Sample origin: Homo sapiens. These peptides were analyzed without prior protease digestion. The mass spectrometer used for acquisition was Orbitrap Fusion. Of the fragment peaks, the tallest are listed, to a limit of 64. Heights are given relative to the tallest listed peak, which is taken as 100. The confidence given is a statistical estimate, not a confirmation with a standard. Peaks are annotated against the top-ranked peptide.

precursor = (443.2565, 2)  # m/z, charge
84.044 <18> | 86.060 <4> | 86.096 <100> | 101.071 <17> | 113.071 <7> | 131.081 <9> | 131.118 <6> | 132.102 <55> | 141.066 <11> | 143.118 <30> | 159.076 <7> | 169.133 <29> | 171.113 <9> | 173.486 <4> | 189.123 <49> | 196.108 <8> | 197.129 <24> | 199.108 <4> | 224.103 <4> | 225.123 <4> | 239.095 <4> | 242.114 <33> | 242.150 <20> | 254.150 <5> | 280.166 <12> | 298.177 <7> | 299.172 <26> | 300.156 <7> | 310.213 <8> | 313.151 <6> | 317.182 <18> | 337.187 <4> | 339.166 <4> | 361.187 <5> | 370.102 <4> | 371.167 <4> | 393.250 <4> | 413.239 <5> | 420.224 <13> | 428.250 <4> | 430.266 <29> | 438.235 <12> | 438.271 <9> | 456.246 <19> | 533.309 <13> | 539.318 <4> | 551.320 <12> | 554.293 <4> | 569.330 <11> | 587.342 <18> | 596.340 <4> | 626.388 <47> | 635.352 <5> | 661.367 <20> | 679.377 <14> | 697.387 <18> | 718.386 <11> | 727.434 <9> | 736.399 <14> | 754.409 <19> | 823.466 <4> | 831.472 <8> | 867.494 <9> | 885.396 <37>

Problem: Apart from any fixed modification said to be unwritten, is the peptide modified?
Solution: Modifications to report: none.

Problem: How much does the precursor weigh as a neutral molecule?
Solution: Multiplying (m/z − 1.00728) by 2 gives a neutral mass of 884.498 Da.

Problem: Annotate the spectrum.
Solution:
- 86.096: immonium L/I
- 132.102: y1
- 189.123: y2
- 626.388: y6
- 242.114: b3-H2O
- 430.266: y4
- 169.133: internal PV-CO
- 299.172: y3-H2O
- 197.129: internal PV
- 242.150: internal LQ
- 456.246: b5
- 754.409: b8
- 84.044: immonium Q-NH3
- 697.387: b7
- 317.182: y3
- 101.071: immonium Q
- 736.399: b8-H2O
- 679.377: b7-H2O
- 438.235: b5-H2O
- 551.320: b6-H2O
- 280.166: internal TPV-H2O
- 141.066: b2-H2O
- 569.330: b6
- 131.081: a2
- 171.113: y2-H2O
- 438.271: internal PVLQ
- 727.434: y7
- 310.213: internal PVL
- 298.177: internal TPV
- 300.156: y3-NH3
- 159.076: b2
- 413.239: y4-NH3
- 339.166: b4-H2O
- 428.250: a5
- 199.108: internal TP

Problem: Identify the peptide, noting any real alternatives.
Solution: GTTPVLQGL
Posterior probability: 0.99

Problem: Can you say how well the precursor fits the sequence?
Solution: Calculated m/z: 443.2556; error: +1.9 ppm.

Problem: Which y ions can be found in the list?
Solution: y1, y2, y3, y4, y6 and y7.

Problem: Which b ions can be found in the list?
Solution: b2, b5, b6, b7 and b8.

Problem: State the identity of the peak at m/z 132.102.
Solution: m/z 132.102 is y1: the last residue (L), charge 1+.